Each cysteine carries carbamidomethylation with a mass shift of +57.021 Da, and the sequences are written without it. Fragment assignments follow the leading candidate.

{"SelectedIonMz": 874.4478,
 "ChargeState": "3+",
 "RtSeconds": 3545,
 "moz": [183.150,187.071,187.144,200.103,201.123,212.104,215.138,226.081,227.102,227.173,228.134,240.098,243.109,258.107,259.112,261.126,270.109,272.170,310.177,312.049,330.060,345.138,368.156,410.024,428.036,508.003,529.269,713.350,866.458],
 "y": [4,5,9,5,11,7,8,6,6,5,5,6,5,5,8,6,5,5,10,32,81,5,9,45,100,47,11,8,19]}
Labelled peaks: 310.177 is y2 +YK, 866.458 is y7, 187.071 is b2 +EG, 258.107 is b3 +A, 713.350 is b7, 240.098 is b3-H2O, 368.156 is b4-H2O
Suggested sequence: EGAQVDLTENQLTLATADQTLVYK
Probability correct: 60%
Observed mass: 2620.322 Da

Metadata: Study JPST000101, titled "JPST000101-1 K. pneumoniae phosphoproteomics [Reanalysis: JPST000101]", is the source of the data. This one is from Klebsiella pneumoniae. Sample conditions: extract: phosphopeptide enrichment. The peptides result from digestion with trypsin. The peptides were measured on TripleTOF 5600.